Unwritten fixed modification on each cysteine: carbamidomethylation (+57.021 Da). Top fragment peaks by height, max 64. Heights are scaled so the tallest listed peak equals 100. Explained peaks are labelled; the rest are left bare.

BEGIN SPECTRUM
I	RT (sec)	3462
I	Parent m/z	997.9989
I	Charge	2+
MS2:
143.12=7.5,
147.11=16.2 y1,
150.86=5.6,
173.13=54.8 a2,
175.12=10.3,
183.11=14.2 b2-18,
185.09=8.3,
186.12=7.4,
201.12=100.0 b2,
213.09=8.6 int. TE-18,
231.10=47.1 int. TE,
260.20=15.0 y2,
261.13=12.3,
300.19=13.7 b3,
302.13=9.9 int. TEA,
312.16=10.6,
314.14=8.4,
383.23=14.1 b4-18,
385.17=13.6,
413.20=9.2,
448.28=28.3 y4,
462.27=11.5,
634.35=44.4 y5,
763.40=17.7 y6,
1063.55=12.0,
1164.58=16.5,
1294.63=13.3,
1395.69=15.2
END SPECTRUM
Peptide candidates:
1. SIVTEATETSNVEWSTLK, high
Modifications: none
Formula: C86H139N21O33
Theoretical neutral mass: 1993.9844 Da
Matched intensity: 70%
From protein: Ribonuclease J2 (rnjB, O31760)
Location: 510-527
Precursor neutral mass: 1993.983 Da
Residues the ladder does not order: S1-I2, T4-V12, S15-T16

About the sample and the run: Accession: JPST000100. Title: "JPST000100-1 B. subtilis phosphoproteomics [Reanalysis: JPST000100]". The sample was sourced from Bacillus subtilis. Digestion was done with trypsin. Mass spectrometer used: TripleTOF 5600.